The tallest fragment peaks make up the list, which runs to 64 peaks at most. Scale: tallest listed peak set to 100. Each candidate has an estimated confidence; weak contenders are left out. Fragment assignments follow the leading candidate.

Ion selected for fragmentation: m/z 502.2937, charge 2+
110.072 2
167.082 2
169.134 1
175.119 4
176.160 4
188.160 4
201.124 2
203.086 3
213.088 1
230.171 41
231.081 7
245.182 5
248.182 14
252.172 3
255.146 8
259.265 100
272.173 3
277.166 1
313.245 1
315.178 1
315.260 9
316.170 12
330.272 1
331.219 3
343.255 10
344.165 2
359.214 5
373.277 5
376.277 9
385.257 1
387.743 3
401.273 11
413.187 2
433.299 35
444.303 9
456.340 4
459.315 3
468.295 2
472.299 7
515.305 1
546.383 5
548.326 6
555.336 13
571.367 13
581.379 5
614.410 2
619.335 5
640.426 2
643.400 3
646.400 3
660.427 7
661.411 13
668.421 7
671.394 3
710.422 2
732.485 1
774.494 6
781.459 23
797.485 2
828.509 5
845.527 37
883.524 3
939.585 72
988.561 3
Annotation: a2 203.086; intact tag 230.171; b2 231.081; a3 316.170; b3 344.165; y1 376.277; y2 433.299; y4-NH3 643.400; y4 660.427
Peptide matches: {"(+42.01)-MGIINGK(+229.16)": "85%"}
Molecular formula: C41[13C]4H79N10[15N]O12S
Calculated monoisotopic mass: 1002.5735 Da
Precursor mass error: -0.6 ppm
Bonds covered: 4 of 6
Source protein: Probable 4-hydroxyphenylacetate 3-monooxygenase (yoaI, C0SPC0)
Protein positions: 1-7
Species: Bacillus subtilis
Measured neutral mass: 1002.573 Da

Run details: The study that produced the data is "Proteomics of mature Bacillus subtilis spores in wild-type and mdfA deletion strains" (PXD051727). The biological material was derived from Bacillus subtilis PY79. Protein digestion was performed with trypsin. Mass spectrometer used: Orbitrap Fusion.